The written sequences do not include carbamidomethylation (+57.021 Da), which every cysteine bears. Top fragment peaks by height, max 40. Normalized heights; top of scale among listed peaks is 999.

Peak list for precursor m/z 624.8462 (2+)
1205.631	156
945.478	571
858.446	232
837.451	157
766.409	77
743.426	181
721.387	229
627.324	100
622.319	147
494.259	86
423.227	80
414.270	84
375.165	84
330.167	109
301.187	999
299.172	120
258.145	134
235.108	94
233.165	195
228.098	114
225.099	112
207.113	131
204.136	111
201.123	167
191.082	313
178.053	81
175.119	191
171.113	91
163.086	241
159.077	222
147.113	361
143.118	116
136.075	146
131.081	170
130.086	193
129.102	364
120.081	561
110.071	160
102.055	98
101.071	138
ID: SASFLTEVIPGK [high]
Mass error: +1.4 ppm | Explained intensity: 46% | Bond coverage: 6 of 11 | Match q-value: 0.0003 | From protein: Endopolyphosphatase (PPN1, Q04119) | Protein positions: 263-274 | Organism: Saccharomyces cerevisiae | Observed mass: 1247.678 Da | Order taken from the database: S1-A2, S3-L5, T6-V8
Interpreted peaks:
147.11: y1
204.14: y2
301.19: y3
414.27: y4
743.43: y7
159.08: b2
129.10: y1-H2O
130.09: y1-NH3
228.10: b3-H2O
375.17: b4-H2O
131.08: a2
330.17: int(TEV)
102.06: immonium E
120.08: immonium F

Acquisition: Organisms in this study: Chlamydomonas reinhardtii and Saccharomyces cerevisiae. The digestion used trypsin. Measurements were performed with Q Exactive HF as the instrument. Fragments with a clear isotope pattern were recalculated as singly charged ions.